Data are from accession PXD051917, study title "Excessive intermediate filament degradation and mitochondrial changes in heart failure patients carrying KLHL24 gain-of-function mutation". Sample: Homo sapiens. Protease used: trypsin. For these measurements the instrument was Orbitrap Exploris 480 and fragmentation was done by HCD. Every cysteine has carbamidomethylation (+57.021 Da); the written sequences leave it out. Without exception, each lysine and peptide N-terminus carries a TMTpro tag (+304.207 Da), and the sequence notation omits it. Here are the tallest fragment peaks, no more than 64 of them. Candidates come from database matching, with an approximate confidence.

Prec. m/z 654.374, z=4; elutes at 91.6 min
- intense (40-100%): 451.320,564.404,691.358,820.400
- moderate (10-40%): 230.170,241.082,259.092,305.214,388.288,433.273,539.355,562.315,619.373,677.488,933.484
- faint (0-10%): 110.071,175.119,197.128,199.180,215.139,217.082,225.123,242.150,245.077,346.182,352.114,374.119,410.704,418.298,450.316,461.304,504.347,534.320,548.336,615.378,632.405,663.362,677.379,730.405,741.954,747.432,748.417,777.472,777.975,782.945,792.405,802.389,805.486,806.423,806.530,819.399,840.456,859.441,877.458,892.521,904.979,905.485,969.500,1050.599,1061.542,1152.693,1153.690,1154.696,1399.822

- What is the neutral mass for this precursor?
  2613.467 Da, i.e. (m/z − 1.00728) × 4.

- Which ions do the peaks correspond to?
  y1 451.320; y2 564.404; y3 677.488; y4 806.530; y6 1050.599; y7(2+) 741.954; y8(2+) 777.472; b1 433.273; b2 562.315; b3 691.358; b4 820.400; b5 933.484; b6 1061.542; b8(2+) 782.945; b9(2+) 840.456; b10(2+) 904.979; b11(2+) 969.500; b4-H2O 802.389; a2 534.320; a3 663.362; a4 792.405; a5 905.485; internal-DE-CO 217.082; internal-EE-H2O 241.082; internal-LQ 242.150; internal-DE 245.077; internal-EE 259.092; internal-DEE 374.119; internal-AK 504.347; internal-KD 548.336; internal-AKD 619.373; internal-QAK 632.405; internal-KDE 677.379; internal-QAKD 747.432; internal-AKDE 748.417; internal-KDEE 806.423; intact tag 305.214; y8(2+) M+1 777.975

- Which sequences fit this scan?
  QEEELQAKDEELLK
Posterior probability: 0.99